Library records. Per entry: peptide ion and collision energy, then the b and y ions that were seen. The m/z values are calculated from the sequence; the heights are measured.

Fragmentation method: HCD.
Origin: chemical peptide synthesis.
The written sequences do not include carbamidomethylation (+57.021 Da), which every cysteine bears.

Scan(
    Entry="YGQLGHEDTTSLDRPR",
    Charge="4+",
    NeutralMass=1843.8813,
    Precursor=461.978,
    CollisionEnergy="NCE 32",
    peaks=[(175.119, 47, "y1"), (214.640, 47, "y3++"), (221.092, 105, "b2"), (272.172, 74, "y2"), (328.661, 11, "b6++"), (349.151, 29, "b3"), (372.212, 14, "y6++"), (393.182, 3, "b7++"), (422.735, 13, "y7++"), (428.273, 27, "y3"), (442.885, 123, "y11+++"), (450.696, 1, "b8++"), (461.892, 130, "y12+++"), (462.235, 999, "b4"), (473.259, 89, "y8++"), (499.587, 87, "y13+++"), (519.256, 2, "b5"), (530.773, 78, "y9++"), (542.273, 24, "y14+++"), (561.280, 316, "y15+++"), (595.294, 125, "y10++"), (656.315, 1, "b6"), (663.823, 69, "y11++"), (692.334, 152, "y12++"), (748.876, 122, "y13++"), (787.366, 3, "b14++"), (945.511, 8, "y8"), (1060.538, 4, "y9"), (1189.581, 1, "y10")]
)

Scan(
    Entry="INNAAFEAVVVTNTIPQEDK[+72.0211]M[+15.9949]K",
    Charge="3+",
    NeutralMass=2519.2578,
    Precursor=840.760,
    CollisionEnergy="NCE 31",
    peaks=[(147.113, 172, "y1"), (228.134, 192, "b2"), (294.148, 60, "y2"), (342.177, 118, "b3"), (413.214, 162, "b4"), (433.700, 4, "y6++"), (482.226, 325, "y7++"), (494.264, 103, "y3"), (538.768, 28, "y8++"), (609.291, 97, "y4"), (631.320, 60, "b6"), (646.314, 27, "y10++"), (738.334, 115, "y5"), (760.362, 29, "b7"), (831.400, 126, "b8"), (845.440, 20, "y14++"), (945.480, 54, "y16++"), (963.445, 999, "y7"), (1029.536, 177, "b10"), (1076.529, 65, "y8"), (1128.605, 35, "b11"), (1177.577, 23, "y9"), (1229.652, 6, "b12"), (1291.620, 47, "y10"), (1392.667, 7, "y11"), (1444.743, 5, "b14")]
)

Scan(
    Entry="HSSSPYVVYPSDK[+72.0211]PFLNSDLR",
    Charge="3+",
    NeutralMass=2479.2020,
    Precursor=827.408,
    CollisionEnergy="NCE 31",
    peaks=[(175.119, 654, "y1"), (225.098, 61, "b2"), (248.611, 11, "b5++"), (288.203, 640, "y2"), (312.130, 8, "b3"), (330.143, 50, "b6++"), (379.677, 122, "b7++"), (429.211, 95, "b8++"), (481.259, 189, "y8++"), (496.215, 24, "b5"), (581.317, 88, "y9++"), (604.305, 122, "y5"), (659.278, 407, "b6"), (717.389, 132, "y6"), (730.873, 227, "y12++"), (758.347, 659, "b7"), (760.357, 159, "b13++"), (812.404, 223, "y13++"), (857.415, 647, "b8"), (864.457, 191, "y7"), (911.473, 116, "y15++"), (961.510, 999, "y8"), (1020.479, 261, "b9"), (1041.531, 10, "y17++"), (1097.010, 16, "b19++"), (1161.626, 202, "y9"), (1204.563, 17, "b11"), (1276.653, 92, "y10"), (1319.590, 42, "b12"), (1363.685, 72, "y11"), (1460.738, 445, "y12"), (1519.706, 23, "b13"), (1623.801, 66, "y13")]
)

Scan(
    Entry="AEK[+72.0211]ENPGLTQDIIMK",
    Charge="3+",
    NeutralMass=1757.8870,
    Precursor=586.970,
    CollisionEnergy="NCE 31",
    peaks=[(147.113, 999, "y1"), (201.087, 550, "b2"), (278.153, 622, "y2"), (310.178, 28, "y5++"), (322.648, 97, "b5++"), (371.174, 188, "b6++"), (374.207, 74, "y6++"), (391.237, 257, "y3"), (399.685, 92, "b7++"), (401.203, 482, "b3"), (424.731, 23, "y7++"), (504.321, 216, "y4"), (530.246, 890, "b4"), (558.310, 364, "y10++"), (619.348, 334, "y5"), (644.289, 913, "b5"), (747.407, 419, "y6"), (798.363, 734, "b7"), (848.455, 934, "y7"), (911.447, 50, "b8"), (961.539, 628, "y8"), (1018.560, 171, "y9")]
)

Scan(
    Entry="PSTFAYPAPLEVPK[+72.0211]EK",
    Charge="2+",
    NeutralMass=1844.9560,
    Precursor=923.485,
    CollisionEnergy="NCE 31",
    peaks=[(147.113, 54, "y1"), (185.092, 95, "b2"), (276.155, 39, "y2"), (286.140, 165, "b3"), (433.208, 119, "b4"), (504.245, 268, "b5"), (506.290, 59, "y8++"), (541.808, 4, "y9++"), (573.324, 999, "y4"), (590.335, 28, "y10++"), (667.309, 119, "b6"), (671.866, 1, "y11++"), (672.393, 159, "y5"), (764.361, 40, "b7"), (801.435, 58, "y6"), (835.398, 35, "b8"), (874.959, 2, "y15++"), (914.519, 11, "y7"), (932.451, 3, "b9"), (1011.572, 231, "y8"), (1045.535, 2, "b10"), (1082.609, 40, "y9"), (1174.578, 3, "b11"), (1179.662, 610, "y10"), (1273.646, 15, "b12"), (1342.725, 154, "y11"), (1413.762, 40, "y12"), (1560.831, 3, "y13"), (1748.911, 7, "y15")]
)

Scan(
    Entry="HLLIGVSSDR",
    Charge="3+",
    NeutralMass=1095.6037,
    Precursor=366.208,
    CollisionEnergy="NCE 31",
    peaks=[(175.119, 272, "y1"), (182.621, 3, "b3++"), (232.609, 44, "y4++"), (239.163, 10, "b4++"), (251.150, 324, "b2"), (267.674, 8, "b5++"), (282.143, 7, "y5++"), (290.146, 76, "y2"), (360.724, 7, "b7++"), (364.234, 196, "b3"), (377.178, 239, "y3"), (404.240, 5, "b8++"), (461.753, 3, "b9++"), (464.210, 999, "y4"), (477.318, 42, "b4"), (534.340, 451, "b5"), (563.278, 32, "y5"), (620.300, 78, "y6"), (633.408, 90, "b6"), (720.440, 1, "b7")]
)

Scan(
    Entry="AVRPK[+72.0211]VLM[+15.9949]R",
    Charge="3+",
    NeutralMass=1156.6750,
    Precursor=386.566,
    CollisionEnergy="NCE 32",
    peaks=[(164.111, 26, "b3++"), (171.113, 373, "b2"), (175.119, 806, "y1"), (218.123, 72, "y3++"), (312.695, 196, "b5++"), (322.154, 50, "y2"), (327.214, 143, "b3"), (416.241, 490, "y6++"), (435.238, 610, "y3"), (494.292, 999, "y7++"), (534.307, 209, "y4"), (543.826, 482, "y8++"), (624.383, 490, "b5"), (723.451, 61, "b6"), (831.476, 83, "y6"), (836.535, 24, "b7")]
)

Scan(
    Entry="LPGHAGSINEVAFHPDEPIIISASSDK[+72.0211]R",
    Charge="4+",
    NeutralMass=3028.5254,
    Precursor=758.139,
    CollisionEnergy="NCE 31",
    peaks=[(175.119, 262, "y1"), (211.144, 97, "b2"), (267.145, 24, "b6++"), (332.667, 26, "y5++"), (367.203, 42, "b8++"), (375.235, 559, "y2"), (405.224, 101, "b4"), (468.243, 33, "y8++"), (476.262, 133, "b5"), (488.746, 79, "b10++"), (490.262, 194, "y3"), (533.283, 35, "b6"), (548.271, 33, "b16+++"), (577.294, 443, "y4"), (620.315, 28, "b7"), (652.334, 11, "y17+++"), (664.326, 908, "y5"), (715.862, 21, "b14++"), (735.363, 525, "y6"), (800.415, 58, "y14++"), (821.902, 28, "b16++"), (822.395, 776, "y7"), (847.431, 101, "b25+++"), (886.424, 648, "b17++"), (921.463, 110, "y25+++"), (934.950, 102, "b18++"), (935.479, 471, "y8"), (942.479, 87, "y16++"), (976.485, 34, "b10"), (977.997, 182, "y17++"), (991.492, 999, "b19++"), (1027.531, 87, "y18++"), (1048.034, 561, "b20++"), (1075.553, 99, "b11"), (1104.576, 72, "b21++"), (1146.590, 44, "b12"), (1183.611, 16, "b23++"), (1293.659, 39, "b13"), (1430.718, 48, "b14"), (1642.797, 51, "b16")]
)

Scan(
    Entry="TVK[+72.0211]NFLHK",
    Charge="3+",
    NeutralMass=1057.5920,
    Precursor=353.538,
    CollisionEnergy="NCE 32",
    peaks=[(142.589, 11, "y2++"), (147.113, 602, "y1"), (199.132, 18, "y3++"), (201.123, 398, "b2"), (258.145, 58, "b4++"), (272.666, 72, "y4++"), (284.172, 805, "y2"), (331.679, 30, "b5++"), (388.221, 17, "b6++"), (397.256, 189, "y3"), (401.239, 34, "b3"), (429.745, 999, "y6++"), (456.751, 28, "b7++"), (479.279, 317, "y7++"), (544.324, 255, "y4"), (658.367, 571, "y5"), (662.351, 4, "b5"), (858.483, 88, "y6")]
)

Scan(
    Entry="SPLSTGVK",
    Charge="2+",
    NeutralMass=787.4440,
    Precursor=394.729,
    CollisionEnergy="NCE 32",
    peaks=[(147.113, 845, "y1"), (185.092, 490, "b2"), (246.181, 44, "y2"), (298.176, 109, "b3"), (302.687, 25, "y6++"), (303.203, 81, "y3"), (351.213, 999, "y7++"), (404.250, 130, "y4"), (491.282, 519, "y5"), (543.277, 6, "b6"), (604.366, 745, "y6"), (701.419, 104, "y7")]
)

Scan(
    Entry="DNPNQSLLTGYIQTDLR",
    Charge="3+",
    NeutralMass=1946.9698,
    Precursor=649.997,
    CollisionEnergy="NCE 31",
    peaks=[(175.119, 667, "y1"), (230.077, 123, "b2"), (288.203, 605, "y2"), (327.130, 117, "b3"), (403.230, 310, "y3"), (504.278, 380, "y4"), (632.336, 999, "y5"), (656.263, 43, "b6"), (745.420, 360, "y6"), (754.409, 113, "y13++"), (769.348, 74, "b7"), (811.431, 26, "y14++"), (882.432, 84, "b8"), (908.484, 82, "y7"), (965.505, 382, "y8"), (1066.553, 227, "y9"), (1179.637, 106, "y10"), (1203.564, 15, "b11"), (1379.753, 12, "y12")]
)

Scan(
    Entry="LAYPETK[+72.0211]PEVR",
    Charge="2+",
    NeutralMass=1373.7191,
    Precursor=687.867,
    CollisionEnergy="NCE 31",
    peaks=[(175.119, 435, "y1"), (185.128, 229, "b2"), (274.187, 999, "y2"), (348.192, 33, "b3"), (350.703, 8, "y5++"), (403.230, 84, "y3"), (500.283, 260, "y4"), (514.275, 756, "y8++"), (551.277, 38, "b9++"), (574.287, 25, "b5"), (595.806, 156, "y9++"), (675.335, 10, "b6"), (700.399, 61, "y5"), (801.446, 342, "y6"), (875.451, 8, "b7"), (930.489, 128, "y7"), (972.504, 2, "b8"), (1027.542, 847, "y8"), (1101.546, 2, "b9"), (1190.605, 165, "y9"), (1261.642, 22, "y10")]
)

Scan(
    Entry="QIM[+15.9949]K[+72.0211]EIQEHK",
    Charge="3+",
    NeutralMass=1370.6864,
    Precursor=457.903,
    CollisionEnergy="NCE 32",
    peaks=[(142.589, 42, "y2++"), (147.113, 999, "y1"), (207.111, 107, "y3++"), (242.150, 820, "b2"), (271.140, 85, "y4++"), (284.172, 739, "y2"), (327.682, 350, "y5++"), (359.676, 226, "b5++"), (389.185, 260, "b3"), (392.203, 164, "y6++"), (413.214, 553, "y3"), (480.247, 44, "b7++"), (492.261, 679, "y7++"), (541.273, 801, "y4"), (565.779, 452, "y8++"), (589.301, 128, "b4"), (613.298, 168, "b9++"), (654.357, 799, "y5"), (718.344, 163, "b5"), (783.400, 440, "y6"), (983.516, 109, "y7")]
)

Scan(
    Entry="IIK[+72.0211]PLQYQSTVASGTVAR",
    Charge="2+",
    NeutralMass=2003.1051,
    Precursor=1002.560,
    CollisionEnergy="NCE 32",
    peaks=[(175.119, 162, "y1"), (227.175, 130, "b2"), (246.156, 75, "y2"), (345.224, 23, "y3"), (427.292, 926, "b3"), (431.243, 4, "y9++"), (503.294, 93, "y5"), (524.344, 56, "b4"), (590.326, 231, "y6"), (620.320, 9, "y12++"), (661.363, 388, "y7"), (684.349, 6, "y13++"), (740.891, 56, "y14++"), (760.431, 125, "y8"), (765.487, 16, "b6"), (789.418, 598, "y15++"), (861.479, 114, "y9"), (889.476, 339, "y16++"), (928.550, 10, "b7"), (946.018, 7, "y17++"), (948.511, 398, "y10"), (1056.609, 8, "b8"), (1076.569, 388, "y11"), (1239.633, 380, "y12"), (1343.757, 15, "b11"), (1367.691, 134, "y13"), (1480.775, 71, "y14"), (1577.828, 999, "y15"), (1777.944, 5, "y16")]
)